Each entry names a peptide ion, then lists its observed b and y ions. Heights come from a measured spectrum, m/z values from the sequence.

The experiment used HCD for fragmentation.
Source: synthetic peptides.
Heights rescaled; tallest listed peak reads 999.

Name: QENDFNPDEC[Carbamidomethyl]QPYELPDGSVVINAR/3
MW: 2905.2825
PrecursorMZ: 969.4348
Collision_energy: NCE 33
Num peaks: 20
175.119 173 y1
258.108 45 b2
360.199 48 y3
473.283 77 y4
487.178 32 b4
514.280 65 y10^2
570.822 49 y11^2
572.352 88 y5
634.247 42 b5
671.420 54 y6
748.290 129 b6
758.452 43 y7
815.473 192 y8
930.500 30 y9
1027.553 999 y10
1089.412 47 b9
1140.637 157 y11
1269.680 70 y12
1377.501 54 b11
1529.796 140 y14

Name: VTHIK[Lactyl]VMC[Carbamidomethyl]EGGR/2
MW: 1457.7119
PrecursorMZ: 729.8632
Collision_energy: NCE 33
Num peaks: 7
175.119 210 y1
201.123 64 b2
289.162 144 y3
338.182 999 b3
451.266 258 b4
651.382 174 b5
750.451 111 b6

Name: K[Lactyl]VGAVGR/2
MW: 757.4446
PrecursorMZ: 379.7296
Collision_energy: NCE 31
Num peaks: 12
175.119 138 y1
201.627 4 y4^2
232.140 33 y2
300.192 65 b2
331.209 48 y3
357.213 37 b3
402.246 42 y4
428.250 13 b4
459.267 999 y5
527.319 2 b5
558.336 208 y6
584.340 3 b6